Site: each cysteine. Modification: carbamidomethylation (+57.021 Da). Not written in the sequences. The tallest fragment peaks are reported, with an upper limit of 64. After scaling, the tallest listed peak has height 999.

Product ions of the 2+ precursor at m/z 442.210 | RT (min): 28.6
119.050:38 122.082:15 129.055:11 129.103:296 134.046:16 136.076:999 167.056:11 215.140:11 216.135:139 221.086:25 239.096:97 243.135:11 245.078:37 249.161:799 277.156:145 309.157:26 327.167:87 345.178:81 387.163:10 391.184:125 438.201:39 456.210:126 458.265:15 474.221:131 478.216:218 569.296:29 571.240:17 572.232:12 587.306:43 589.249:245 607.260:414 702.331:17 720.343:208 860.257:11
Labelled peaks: 134.046 is y1, 136.076 is imm(Y), 215.140 is int LE-CO, 216.135 is int SK, 243.135 is int LE, 245.078 is y2-H2O, 249.161 is a2, 277.156 is b2, 327.167 is int ESK-H2O, 345.178 is int ESK, 391.184 is y3, 458.265 is int LESK, 474.221 is int ESKE, 478.216 is y4, 589.249 is y5-H2O, 607.260 is y5, 702.331 is y6-H2O, 720.343 is y6
Peptide candidates:
- YLESKED | 99%
Modified residues: none
Monoisotopic mass: 882.3971 Da
Explained intensity: 82%
Source protein: Guanylate-binding protein 2 (GBP2, P32456)
Position in protein: 462-468
Organism: Homo sapiens
Order not shown by the fragments: K5-E6

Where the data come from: The biological material was derived from Homo sapiens. Ion dissociation was performed by HCD.